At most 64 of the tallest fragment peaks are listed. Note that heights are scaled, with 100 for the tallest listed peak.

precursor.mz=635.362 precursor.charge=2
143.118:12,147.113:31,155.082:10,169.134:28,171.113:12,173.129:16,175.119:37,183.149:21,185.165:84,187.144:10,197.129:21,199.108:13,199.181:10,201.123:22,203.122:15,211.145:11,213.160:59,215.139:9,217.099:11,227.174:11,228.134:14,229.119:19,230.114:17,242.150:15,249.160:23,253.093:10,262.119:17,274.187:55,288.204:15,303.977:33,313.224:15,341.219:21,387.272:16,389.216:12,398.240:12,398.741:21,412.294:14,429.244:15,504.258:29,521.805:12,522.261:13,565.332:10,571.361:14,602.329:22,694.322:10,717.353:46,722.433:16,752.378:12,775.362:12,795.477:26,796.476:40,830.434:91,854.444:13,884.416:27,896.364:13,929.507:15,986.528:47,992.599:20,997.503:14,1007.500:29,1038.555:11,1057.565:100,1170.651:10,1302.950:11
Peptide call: VLAGVLDNVDVR
Assignment confidence: 0.99
Modifications: none | Chemical formula: C55H96N16O18 | Share of listed intensity explained: 47% | Backbone bonds with an ion: 10 of 11 | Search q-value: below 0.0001 | Source protein: Carbohydrate sulfotransferase (CHST14, A3KMX1)
Peak labels:
y(1)	175.12
a(2)	185.17
int LD-CO	201.12
b(2)	213.16
int AGV	228.13
int LD	229.12
int LAG	242.15
y(2)	274.19
a(4)	313.22
b(4)	341.22
y(3)	389.22
y(5)	602.33
y(6)	717.35
y(7)	830.43
y(8)	929.51
y(9)	986.53
y(10)	1057.57
y(11)	1170.65

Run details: The sample was prepared from Bos taurus. The sample: material: testes parenchyma. Protease: trypsin. Mass spectrometer Q Exactive, fragmentation HCD.